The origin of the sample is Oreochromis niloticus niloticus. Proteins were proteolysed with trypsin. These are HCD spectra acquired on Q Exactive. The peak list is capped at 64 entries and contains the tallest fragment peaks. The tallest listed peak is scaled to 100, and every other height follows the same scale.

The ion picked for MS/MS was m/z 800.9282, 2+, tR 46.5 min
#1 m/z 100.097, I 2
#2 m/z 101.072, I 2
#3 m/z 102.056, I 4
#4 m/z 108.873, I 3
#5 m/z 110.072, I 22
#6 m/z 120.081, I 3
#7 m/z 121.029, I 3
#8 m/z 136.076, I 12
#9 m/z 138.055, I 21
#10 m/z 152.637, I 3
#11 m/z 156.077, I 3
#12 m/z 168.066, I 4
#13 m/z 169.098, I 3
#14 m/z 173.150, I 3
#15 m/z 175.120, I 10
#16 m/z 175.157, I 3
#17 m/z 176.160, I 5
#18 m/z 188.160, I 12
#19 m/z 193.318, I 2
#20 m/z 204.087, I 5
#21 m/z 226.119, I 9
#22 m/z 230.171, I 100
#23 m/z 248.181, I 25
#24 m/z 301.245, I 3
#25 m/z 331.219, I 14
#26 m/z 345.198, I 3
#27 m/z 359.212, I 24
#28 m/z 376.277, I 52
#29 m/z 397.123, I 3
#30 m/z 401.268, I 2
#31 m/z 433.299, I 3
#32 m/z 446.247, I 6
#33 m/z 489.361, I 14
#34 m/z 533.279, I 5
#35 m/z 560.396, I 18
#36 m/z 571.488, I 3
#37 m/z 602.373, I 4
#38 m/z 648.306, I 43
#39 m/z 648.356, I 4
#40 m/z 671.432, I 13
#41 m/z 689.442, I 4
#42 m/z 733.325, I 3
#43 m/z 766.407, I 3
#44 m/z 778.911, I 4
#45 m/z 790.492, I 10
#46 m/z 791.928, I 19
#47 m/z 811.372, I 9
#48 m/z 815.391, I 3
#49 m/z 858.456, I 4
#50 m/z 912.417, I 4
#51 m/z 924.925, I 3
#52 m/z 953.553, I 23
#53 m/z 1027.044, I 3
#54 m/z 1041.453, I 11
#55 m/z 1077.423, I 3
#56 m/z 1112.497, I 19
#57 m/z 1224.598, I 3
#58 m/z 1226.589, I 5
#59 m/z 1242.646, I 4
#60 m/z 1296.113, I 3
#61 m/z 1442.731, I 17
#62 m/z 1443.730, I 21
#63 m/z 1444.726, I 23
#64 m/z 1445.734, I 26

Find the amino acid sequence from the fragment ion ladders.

The precursor m/z of 800.9282 at charge 2+ translates to a neutral mass of 1599.842 Da.

y ladder, read from the C-terminal end, beginning with water plus a proton (19.018):
y1 376.277: +357.259 = K(+229.16)
y2 489.361: +113.084 = L/I
y3 560.396: +71.035 = A
y4 689.442: +129.046 = E
y5 790.492: +101.050 = T
y6 953.553: +163.061 = Y
y? 1242.646: +289.093 = a gap that could be C(+57.02) + E
From the last y ion up to MH+: 358.20 = E with the terminal +229.16

The b-ion series, read from the N-terminus, with a start of 1.007 (one proton):
b1 359.212: +358.205 = E with the terminal +229.16
b2 446.247: +87.035 = S
b3 533.279: +87.032 = S
b4 648.306: +115.027 = D
b5 811.372: +163.066 = Y
b6 912.417: +101.045 = T
b7 1041.453: +129.036 = E
b8 1112.497: +71.044 = A
End of the b ladder to MH+ - H2O: 470.34 = a gap that could be K(+229.16) + L/I

Answer: the peptide is (+229.16)-ESSDYTEALK(+229.16), with calculated mass 1599.840 Da. Caveat: nothing in these steps tells L from I.

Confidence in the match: firm
Interpreted peaks:
102.056: immonium E
136.076: immonium Y
230.171: tag ion
331.219: a1
359.212: b1
376.277: y1
446.247: b2
489.361: y2
533.279: b3
560.396: y3
648.306: b4
671.432: y4-H2O
689.442: y4
790.492: y5
791.928: precursor-H2O++
811.372: b5
912.417: b6
953.553: y6
1041.453: b7
1112.497: b8
1242.646: y9